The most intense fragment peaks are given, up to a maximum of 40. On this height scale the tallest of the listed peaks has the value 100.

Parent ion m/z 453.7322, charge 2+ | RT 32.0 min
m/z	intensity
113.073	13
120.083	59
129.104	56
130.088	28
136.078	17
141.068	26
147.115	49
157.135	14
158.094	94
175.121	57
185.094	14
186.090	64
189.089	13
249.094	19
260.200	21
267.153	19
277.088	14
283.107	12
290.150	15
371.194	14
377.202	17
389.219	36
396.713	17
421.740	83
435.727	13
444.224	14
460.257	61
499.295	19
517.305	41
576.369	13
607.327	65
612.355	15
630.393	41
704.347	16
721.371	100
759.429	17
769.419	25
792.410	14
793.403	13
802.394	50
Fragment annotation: 175.12: y1 +R; 290.15: y2 +D; 389.22: y3 +V; 460.26: y4 +A; 607.33: y5 +F; 721.37: y6 +N; 792.41: y7 +A; 396.71: y7++; 186.09: b2 +NA; 704.35: y6-NH3; 283.11: b3-NH3; 158.09: a2; 120.08: Imm-F
Proposed sequence: NANFAVDR, secure
Theoretical neutral mass: 905.4355 Da | Bond coverage: 7 of 7 | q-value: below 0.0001 | Measured neutral mass: 905.450 Da | Order not shown by the fragments: none

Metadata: Enzyme used for proteolysis: trypsin. Instrument used: Q Exactive HF-X. Fragmentation used: HCD.